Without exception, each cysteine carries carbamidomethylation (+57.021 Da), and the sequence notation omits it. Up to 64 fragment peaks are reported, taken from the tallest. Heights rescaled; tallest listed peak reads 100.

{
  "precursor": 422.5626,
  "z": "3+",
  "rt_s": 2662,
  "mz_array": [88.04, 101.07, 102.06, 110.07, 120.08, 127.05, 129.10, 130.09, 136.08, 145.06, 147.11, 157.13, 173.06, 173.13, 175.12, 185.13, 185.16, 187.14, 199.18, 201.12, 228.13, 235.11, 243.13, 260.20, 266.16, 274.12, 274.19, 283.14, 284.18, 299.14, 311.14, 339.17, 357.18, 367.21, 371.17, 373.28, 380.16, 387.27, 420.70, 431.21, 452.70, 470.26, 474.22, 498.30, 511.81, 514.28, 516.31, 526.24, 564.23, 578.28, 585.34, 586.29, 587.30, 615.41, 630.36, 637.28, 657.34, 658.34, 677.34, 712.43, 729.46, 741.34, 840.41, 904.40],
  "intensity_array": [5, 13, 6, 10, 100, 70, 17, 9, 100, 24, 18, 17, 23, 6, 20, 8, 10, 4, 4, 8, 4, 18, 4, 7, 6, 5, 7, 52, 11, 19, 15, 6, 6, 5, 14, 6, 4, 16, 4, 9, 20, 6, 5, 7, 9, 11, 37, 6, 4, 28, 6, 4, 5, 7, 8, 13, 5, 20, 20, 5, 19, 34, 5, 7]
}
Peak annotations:
- y1 +R, 175.12
- y2 +V, 274.19
- y3 +L, 387.27
- y4 +E, 516.31
- b4, 474.22
- b5 +Y, 637.28
- y4-H2O, 498.30
- b7-H2O^2, 431.21
- imm(D), 88.04
- imm(E), 102.06
- imm(Y), 136.08
Best hit: TKEDYIELVR
Posterior probability: 99%
Mods: none
Mass error: -0.3 ppm
Intensity explained: 23%
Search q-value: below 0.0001
Order not shown by the fragments: T1-D4

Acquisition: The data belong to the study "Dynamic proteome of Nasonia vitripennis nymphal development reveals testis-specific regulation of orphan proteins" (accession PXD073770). Sampled organism(s): Nasonia vitripennis. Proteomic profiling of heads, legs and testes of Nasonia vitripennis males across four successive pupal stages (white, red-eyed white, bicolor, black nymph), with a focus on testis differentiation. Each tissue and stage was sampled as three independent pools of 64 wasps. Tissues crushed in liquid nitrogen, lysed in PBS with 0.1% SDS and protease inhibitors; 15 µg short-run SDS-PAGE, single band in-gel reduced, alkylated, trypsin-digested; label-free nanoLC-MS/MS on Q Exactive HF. The proteins were cleaved with trypsin. Measured on Q Exactive HF.